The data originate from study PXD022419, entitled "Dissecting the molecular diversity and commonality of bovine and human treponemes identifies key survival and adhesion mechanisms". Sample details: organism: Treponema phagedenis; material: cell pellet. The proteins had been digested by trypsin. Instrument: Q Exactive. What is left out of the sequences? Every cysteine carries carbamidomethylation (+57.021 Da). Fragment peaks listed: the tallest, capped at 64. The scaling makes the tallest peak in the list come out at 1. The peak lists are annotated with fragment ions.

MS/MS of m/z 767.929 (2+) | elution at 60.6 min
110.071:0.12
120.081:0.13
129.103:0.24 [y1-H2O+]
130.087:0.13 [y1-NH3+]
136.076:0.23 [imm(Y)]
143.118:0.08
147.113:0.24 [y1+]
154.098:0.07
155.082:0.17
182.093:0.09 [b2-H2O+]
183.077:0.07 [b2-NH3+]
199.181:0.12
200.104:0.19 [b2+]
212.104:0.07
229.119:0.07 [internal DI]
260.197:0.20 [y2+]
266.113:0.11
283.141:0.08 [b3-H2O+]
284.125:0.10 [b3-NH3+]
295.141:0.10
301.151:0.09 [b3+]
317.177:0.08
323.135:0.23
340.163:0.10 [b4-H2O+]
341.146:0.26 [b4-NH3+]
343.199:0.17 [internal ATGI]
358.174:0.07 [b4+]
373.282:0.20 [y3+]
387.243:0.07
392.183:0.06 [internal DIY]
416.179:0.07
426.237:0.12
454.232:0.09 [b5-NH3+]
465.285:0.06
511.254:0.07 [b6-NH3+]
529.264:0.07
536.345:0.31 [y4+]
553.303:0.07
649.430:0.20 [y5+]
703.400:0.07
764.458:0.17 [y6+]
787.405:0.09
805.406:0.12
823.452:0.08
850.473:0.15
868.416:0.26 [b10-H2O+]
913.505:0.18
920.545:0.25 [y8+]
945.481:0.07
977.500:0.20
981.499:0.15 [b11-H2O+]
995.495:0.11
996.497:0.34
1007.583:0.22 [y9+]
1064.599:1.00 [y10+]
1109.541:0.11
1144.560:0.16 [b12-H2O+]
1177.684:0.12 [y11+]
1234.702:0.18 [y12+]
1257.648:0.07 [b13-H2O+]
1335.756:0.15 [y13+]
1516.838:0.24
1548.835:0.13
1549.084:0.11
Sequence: QATGIGSGVDIYLLK
Assignment confidence: firm, 99%
PTMs: none
Formula: C69H115N17O22
Share of listed intensity explained: 62%
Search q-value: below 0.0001
From protein: 4-diphosphocytidyl-2-C-methyl-D-erythritol kinase (ispE, A0A0B7GUZ6)
Order not shown by the fragments: Q1-A2, G8-V9